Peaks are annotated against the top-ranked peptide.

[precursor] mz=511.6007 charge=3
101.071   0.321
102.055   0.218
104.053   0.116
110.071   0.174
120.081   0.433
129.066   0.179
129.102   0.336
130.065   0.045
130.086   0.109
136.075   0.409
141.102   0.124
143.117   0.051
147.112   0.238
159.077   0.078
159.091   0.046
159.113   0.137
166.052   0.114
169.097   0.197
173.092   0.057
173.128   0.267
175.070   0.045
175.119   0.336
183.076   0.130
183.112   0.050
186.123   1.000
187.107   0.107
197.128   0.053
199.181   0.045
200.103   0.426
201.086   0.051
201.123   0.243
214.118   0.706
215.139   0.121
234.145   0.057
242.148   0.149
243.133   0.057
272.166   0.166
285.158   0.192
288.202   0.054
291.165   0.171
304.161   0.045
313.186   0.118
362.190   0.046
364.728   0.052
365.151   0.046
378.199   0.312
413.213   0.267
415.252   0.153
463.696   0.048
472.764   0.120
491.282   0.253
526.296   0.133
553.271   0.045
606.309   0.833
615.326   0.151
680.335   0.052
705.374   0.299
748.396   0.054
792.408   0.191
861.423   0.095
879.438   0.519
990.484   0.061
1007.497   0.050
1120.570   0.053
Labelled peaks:
- y1, 147.112
- y2, 234.145
- y3, 291.165
- y4, 378.199
- y5, 491.282
- y6, 606.309
- y7, 705.374
- y8, 792.408
- y9, 879.438
- y10, 1007.497
- b2, 214.118
- b3, 285.158
- b4, 413.213
- b5, 526.296
- y1-H2O, 129.102
- y1-NH3, 130.086
- y9-H2O, 861.423
- a2, 186.123
- internal SV-CO, 159.113
- internal SV-H2O, 169.097
- internal LS-CO, 173.128
- internal SS, 175.070
- internal LS-H2O, 183.112
- internal SV, 187.107
- internal AQ, 200.103
- internal LS, 201.123
- internal QL, 242.148
- internal AQL, 313.186
- Q immonium, 101.071
Likeliest peptide: NVAQLQSSVDLSGSK [99%]
Mods: none
Formula: C63H109N19O25
Precursor mass error: -2.6 ppm
Backbone bonds with an ion: 13 of 14
Protein match: IgGFc-binding protein (FCGBP, Q9Y6R7)
Order not fixed by the main ion series: N1-V2

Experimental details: Taxonomy: Homo sapiens. Experimental condition: material: colorectal tissue, microdissected cells (FFPE); clinical group: normal mucosa. The data were collected using HCD fragmentation.